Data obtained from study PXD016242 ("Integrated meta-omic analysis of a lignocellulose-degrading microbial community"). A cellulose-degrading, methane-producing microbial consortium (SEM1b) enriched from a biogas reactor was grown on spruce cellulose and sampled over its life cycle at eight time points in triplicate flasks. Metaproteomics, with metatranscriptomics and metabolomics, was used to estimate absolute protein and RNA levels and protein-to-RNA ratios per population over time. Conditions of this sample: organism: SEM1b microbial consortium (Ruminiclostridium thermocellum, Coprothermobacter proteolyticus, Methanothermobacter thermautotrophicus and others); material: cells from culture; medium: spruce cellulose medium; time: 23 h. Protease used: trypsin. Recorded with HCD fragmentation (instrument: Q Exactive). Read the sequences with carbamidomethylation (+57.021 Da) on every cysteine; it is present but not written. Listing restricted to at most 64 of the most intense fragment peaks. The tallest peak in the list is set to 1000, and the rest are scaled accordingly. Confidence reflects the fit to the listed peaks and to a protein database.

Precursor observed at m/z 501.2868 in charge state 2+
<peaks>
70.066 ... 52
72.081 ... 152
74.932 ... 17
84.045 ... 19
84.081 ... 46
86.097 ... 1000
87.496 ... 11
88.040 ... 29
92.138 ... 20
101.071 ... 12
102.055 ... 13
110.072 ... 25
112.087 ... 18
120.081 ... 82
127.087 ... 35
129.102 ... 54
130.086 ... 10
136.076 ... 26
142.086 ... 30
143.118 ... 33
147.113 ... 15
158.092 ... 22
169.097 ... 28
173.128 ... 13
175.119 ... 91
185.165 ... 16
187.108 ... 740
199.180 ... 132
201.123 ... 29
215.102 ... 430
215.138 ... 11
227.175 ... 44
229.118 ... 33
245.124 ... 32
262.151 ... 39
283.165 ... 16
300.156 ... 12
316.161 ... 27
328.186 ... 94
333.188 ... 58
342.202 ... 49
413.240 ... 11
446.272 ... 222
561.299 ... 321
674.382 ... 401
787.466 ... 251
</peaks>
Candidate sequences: {"DVILN[Deamidated]LASR": "99%"}
Elemental formula: C43H76N12O15 | Calculated mass: 1000.5553 Da | Bond coverage: 7 of 8 | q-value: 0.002 | From protein: Tyrosine--tRNA ligase (tyrS, B5Y9R1) | Precursor neutral mass: 1000.559 Da | Residues whose order the peaks leave open: D1-V2
Fragment assignments: 175.119 (y1), 262.151 (y2), 333.188 (y3), 446.272 (y4), 561.299 (y5), 674.382 (y6), 787.466 (y7), 215.102 (b2), 328.186 (b3), 158.092 (y1-NH3), 245.124 (y2-NH3), 316.161 (y3-NH3), 88.040 (a1), 187.108 (a2), 199.180 (int. IL-CO), 201.123 (int. LN[Deamidated]-CO), 227.175 (int. IL), 229.118 (int. LN[Deamidated]), 300.156 (int. N[Deamidated]LA), 342.202 (int. ILN[Deamidated]), 413.240 (int. LN[Deamidated]LA), 72.081 (imm V), 86.097 (imm L/I), 112.087 (imm R-NH3)